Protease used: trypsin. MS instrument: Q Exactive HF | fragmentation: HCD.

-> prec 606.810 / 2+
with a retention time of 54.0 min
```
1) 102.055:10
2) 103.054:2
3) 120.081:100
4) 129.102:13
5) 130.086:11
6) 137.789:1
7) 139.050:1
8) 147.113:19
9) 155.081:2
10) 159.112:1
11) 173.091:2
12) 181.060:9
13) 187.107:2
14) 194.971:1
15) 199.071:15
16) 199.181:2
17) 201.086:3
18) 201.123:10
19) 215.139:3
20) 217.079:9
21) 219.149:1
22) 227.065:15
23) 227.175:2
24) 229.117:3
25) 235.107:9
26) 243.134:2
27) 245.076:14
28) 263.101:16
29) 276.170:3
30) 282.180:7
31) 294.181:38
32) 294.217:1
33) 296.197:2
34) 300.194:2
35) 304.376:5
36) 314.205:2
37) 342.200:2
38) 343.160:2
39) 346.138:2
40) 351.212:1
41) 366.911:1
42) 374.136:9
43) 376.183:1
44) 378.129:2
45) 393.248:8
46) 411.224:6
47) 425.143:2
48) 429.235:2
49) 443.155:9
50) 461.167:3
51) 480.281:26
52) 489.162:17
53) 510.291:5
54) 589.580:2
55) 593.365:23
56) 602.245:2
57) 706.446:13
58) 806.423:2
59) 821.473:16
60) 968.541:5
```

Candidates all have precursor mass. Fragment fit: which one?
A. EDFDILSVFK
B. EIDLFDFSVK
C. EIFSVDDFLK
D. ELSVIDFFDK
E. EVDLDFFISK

Pick A, EDFDILSVFK.

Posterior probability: 99%
Assignments: 120.081 immonium F, 294.181 y2, 480.281 y4, 593.365 y5, 147.113 y1, 489.162 b4-H2O, 821.473 y7, 263.101 int. DF, 227.065 b2-H2O, 245.076 b2, 706.446 y6, 129.102 y1-H2O, 130.086 y1-NH3, 102.055 a1, 201.123 int. LS, 374.136 b3-H2O, 217.079 a2, 235.107 int. DF-CO, 393.248 y3, 968.541 y8, 229.117 int. DI, 276.170 y2-H2O, 296.197 int. ILS-H2O, 378.129 int. DFD, 342.200 int. DIL, 187.107 int. SV, 602.245 b5-H2O, 227.175 int. IL, 199.181 int. IL-CO, 429.235 int. DILS, 314.205 int. ILS, 376.183 int. FDI, 159.112 int. SV-CO